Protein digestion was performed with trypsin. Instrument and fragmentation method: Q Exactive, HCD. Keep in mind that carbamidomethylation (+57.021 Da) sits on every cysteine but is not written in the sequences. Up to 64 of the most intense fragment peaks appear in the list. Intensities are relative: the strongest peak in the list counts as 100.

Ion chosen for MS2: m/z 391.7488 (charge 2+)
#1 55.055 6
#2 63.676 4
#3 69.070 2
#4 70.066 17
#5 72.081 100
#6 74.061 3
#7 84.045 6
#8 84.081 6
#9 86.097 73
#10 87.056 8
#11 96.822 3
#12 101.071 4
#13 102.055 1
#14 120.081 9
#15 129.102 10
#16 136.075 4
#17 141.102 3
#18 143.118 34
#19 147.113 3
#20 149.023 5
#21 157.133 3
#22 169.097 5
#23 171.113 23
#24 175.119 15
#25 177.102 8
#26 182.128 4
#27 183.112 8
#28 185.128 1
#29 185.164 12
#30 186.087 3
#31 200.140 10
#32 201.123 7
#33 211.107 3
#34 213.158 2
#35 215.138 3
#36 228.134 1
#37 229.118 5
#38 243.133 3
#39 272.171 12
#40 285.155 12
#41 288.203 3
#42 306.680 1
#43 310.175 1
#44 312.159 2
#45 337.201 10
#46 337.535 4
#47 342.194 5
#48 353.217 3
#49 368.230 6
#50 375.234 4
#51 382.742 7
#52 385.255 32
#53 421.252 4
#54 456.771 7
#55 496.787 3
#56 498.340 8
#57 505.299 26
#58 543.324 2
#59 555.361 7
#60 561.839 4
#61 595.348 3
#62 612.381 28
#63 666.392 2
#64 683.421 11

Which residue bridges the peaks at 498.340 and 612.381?
The gap amounts to 114.041; the matching residue is asparagine (N) at residue mass 114.043.

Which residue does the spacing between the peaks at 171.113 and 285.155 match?
The gap comes to 114.042. The residue that fits is asparagine (N), residue mass 114.043.

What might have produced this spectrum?
VANLPIR
Confidence in the match: 0.99

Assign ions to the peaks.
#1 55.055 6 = none
#2 63.676 4 = none
#3 69.070 2 = none
#4 70.066 17 = immonium P
#5 72.081 100 = immonium V
#6 74.061 3 = none
#7 84.045 6 = none
#8 84.081 6 = none
#9 86.097 73 = immonium L/I
#10 87.056 8 = immonium N
#11 96.822 3 = none
#12 101.071 4 = none
#13 102.055 1 = none
#14 120.081 9 = none
#15 129.102 10 = none
#16 136.075 4 = none
#17 141.102 3 = none
#18 143.118 34 = a2
#19 147.113 3 = none
#20 149.023 5 = none
#21 157.133 3 = none
#22 169.097 5 = none
#23 171.113 23 = b2
#24 175.119 15 = y1
#25 177.102 8 = none
#26 182.128 4 = none
#27 183.112 8 = none
#28 185.128 1 = none
#29 185.164 12 = none
#30 186.087 3 = internal AN
#31 200.140 10 = internal NL-CO
#32 201.123 7 = none
#33 211.107 3 = none
#34 213.158 2 = none
#35 215.138 3 = none
#36 228.134 1 = internal NL
#37 229.118 5 = none
#38 243.133 3 = none
#39 272.171 12 = none
#40 285.155 12 = b3
#41 288.203 3 = y2
#42 306.680 1 = none
#43 310.175 1 = none
#44 312.159 2 = none
#45 337.201 10 = none
#46 337.535 4 = none
#47 342.194 5 = none
#48 353.217 3 = none
#49 368.230 6 = y3-NH3
#50 375.234 4 = none
#51 382.742 7 = precursor-H2O++
#52 385.255 32 = y3
#53 421.252 4 = none
#54 456.771 7 = none
#55 496.787 3 = none
#56 498.340 8 = y4
#57 505.299 26 = none
#58 543.324 2 = none
#59 555.361 7 = none
#60 561.839 4 = none
#61 595.348 3 = none
#62 612.381 28 = y5
#63 666.392 2 = y6-NH3
#64 683.421 11 = y6

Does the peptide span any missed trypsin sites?
None present.

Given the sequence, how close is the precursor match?
Error +2.6 ppm vs. calculated m/z 391.7478.

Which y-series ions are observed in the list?
y1, y2, y3, y4, y5 and y6.